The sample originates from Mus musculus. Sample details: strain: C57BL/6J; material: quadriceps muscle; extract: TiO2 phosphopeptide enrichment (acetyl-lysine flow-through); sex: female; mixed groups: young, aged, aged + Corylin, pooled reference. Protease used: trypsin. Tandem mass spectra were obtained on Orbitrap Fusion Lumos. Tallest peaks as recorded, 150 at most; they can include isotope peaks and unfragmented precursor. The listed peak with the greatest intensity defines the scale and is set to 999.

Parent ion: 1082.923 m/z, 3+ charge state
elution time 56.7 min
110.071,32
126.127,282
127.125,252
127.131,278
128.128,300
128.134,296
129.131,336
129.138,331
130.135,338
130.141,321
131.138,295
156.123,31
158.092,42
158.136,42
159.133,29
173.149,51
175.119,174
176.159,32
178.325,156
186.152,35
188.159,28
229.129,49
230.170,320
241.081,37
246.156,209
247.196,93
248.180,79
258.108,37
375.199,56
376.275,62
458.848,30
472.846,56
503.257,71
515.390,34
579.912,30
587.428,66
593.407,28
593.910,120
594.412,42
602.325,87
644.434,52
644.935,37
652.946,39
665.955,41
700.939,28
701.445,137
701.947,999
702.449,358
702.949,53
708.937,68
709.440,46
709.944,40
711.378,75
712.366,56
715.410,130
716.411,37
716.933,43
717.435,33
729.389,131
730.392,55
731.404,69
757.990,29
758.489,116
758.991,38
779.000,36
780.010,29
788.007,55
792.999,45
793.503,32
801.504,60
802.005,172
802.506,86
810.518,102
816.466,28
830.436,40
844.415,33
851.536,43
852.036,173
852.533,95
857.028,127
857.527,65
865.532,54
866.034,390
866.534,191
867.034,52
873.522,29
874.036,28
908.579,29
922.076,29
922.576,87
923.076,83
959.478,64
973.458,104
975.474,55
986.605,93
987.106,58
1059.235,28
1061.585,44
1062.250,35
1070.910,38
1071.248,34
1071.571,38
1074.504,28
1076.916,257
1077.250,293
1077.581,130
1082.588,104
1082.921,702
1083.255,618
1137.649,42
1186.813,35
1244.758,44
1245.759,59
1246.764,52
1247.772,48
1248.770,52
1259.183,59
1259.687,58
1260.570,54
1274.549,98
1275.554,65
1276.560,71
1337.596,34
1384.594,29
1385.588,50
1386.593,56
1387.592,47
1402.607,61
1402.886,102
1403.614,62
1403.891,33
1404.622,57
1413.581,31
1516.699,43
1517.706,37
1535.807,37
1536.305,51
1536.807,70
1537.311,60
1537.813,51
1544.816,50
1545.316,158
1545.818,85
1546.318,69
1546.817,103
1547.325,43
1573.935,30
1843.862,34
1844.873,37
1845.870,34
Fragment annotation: 126.127 [reporter ion] | 127.125 [reporter ion] | 127.131 [reporter ion] | 128.128 [reporter ion] | 128.134 [reporter ion] | 129.131 [reporter ion] | 129.138 [reporter ion] | 130.135 [reporter ion] | 130.141 [reporter ion] | 131.138 [reporter ion] | 158.092 [y1-NH3] | 175.119 [y1] | 229.129 [y2-NH3] | 230.170 [cleaved tag] | 246.156 [y2] | 258.108 [internal QE] | 375.199 [y3] | 472.846 [b2++] | 503.257 [y4] | 587.428 [b1] | 593.910 [b4++] | 594.412 [b4++ 13C] | 602.325 [y5] | 644.434 [b5++] | 644.935 [b5++ 13C] | 701.947 [b6++] | 702.449 [b6++ 13C] | 702.949 [b6++ 13C2] | 715.410 [y6] | 716.411 [y6 13C] | 758.489 [b7++] | 758.991 [b7++ 13C] | 792.999 [b8-H2O++] | 793.503 [b8-H2O++ 13C] | 802.005 [b8++] | 802.506 [b8++ 13C] | 830.436 [y7] | 857.028 [b9-H2O++] | 857.527 [b9-H2O++ 13C] | 866.034 [b9++] | 866.534 [b9++ 13C] | 867.034 [b9++ 13C2] | 922.576 [b10++] | 923.076 [b10++ 13C] | 959.478 [y8] | 1061.585 [prec-CH4SO+++] | 1076.916 [prec-H2O+++] | 1077.250 [prec-H2O+++ 13C] | 1077.581 [prec-H2O+++ 13C2] | 1082.921 [prec+++] | 1083.255 [prec+++ 13C] | 1186.813 [b4] | 1385.588 [y12-H2O] | 1386.593 [y12-NH3] | 1387.592 [y12-NH3 13C] | 1402.886 [b6] | 1403.614 [y12] | 1403.891 [b6 13C] | 1404.622 [y12 13C] | 1516.699 [y13] | 1517.706 [y13 13C]
Ranked matches:
#1 (tmt)-K(tmt)K(tmt)LETDISQIQ(-nh3)GEM(ox)EDIVQEAR - toss-up, 45%